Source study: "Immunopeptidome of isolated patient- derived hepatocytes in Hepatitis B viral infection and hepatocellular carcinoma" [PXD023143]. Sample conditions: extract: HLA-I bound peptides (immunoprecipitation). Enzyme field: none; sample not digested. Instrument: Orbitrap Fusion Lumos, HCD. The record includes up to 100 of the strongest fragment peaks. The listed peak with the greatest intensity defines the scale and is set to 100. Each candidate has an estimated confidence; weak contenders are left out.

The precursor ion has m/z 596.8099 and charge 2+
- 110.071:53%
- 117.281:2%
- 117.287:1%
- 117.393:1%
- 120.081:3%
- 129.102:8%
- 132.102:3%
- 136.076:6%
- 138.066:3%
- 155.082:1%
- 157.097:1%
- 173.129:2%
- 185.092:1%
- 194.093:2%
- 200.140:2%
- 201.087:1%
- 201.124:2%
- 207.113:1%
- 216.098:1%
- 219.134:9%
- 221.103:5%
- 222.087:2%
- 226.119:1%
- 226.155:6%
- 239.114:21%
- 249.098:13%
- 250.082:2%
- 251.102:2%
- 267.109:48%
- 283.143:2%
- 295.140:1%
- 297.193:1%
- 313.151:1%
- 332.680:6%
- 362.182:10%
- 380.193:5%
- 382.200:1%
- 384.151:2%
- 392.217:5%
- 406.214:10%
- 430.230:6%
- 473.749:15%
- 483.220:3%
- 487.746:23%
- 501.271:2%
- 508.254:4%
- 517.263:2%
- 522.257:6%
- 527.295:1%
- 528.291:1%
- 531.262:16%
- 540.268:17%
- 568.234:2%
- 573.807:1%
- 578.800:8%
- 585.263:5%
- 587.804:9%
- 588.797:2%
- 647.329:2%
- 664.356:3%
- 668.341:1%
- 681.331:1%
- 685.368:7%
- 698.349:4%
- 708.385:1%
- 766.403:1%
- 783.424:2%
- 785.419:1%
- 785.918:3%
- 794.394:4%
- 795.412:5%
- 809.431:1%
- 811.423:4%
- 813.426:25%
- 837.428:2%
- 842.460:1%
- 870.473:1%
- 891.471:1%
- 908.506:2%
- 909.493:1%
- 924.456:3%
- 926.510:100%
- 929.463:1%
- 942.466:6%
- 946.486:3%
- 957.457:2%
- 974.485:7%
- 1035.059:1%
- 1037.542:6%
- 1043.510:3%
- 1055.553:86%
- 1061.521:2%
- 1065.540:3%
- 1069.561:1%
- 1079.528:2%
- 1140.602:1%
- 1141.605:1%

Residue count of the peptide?
9 residues long.

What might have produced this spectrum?
HELQRFYSL
Estimated probability: 99%

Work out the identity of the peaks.
110.071 imm H
120.081 imm F
132.102 y(1)+
136.076 imm Y
201.124 y(2)-H2O+
219.134 y(2)+
239.114 a(2)+
249.098 b(2)-H2O+
251.102 int(YS)
267.109 b(2)+
332.680 b(5)++
362.182 b(3)-H2O+
380.193 b(3)+
382.200 y(3)+
406.214 b(6)++
487.746 b(7)++
508.254 b(4)+
522.257 b(8)-H2O++
527.295 int(ELQR)
531.262 b(8)++
587.804 p-H2O++
647.329 b(5)-NH3+
664.356 b(5)+
668.341 y(5)-NH3+
685.368 y(5)+
783.424 a(6)+
794.394 b(6)-NH3+
795.412 y(6)-H2O+
811.423 b(6)+
813.426 y(6)+
908.506 y(7)-H2O+
926.510 y(7)+
946.486 a(7)+
957.457 b(7)-NH3+
974.485 b(7)+
1037.542 y(8)-H2O+
1043.510 b(8)-H2O+
1055.553 y(8)+
1061.521 b(8)+

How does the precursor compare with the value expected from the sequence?
The deviation from the calculated m/z of 596.8091 is +1.3 ppm.

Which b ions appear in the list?
b2, b3, b4, b5, b6, b7 and b8.

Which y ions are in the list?
y1, y2, y3, y5, y6, y7 and y8.

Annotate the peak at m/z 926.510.
The peak at m/z 926.510 belongs to y(7)+, i.e. the last 7 residues (LQRFYSL), charge 1+.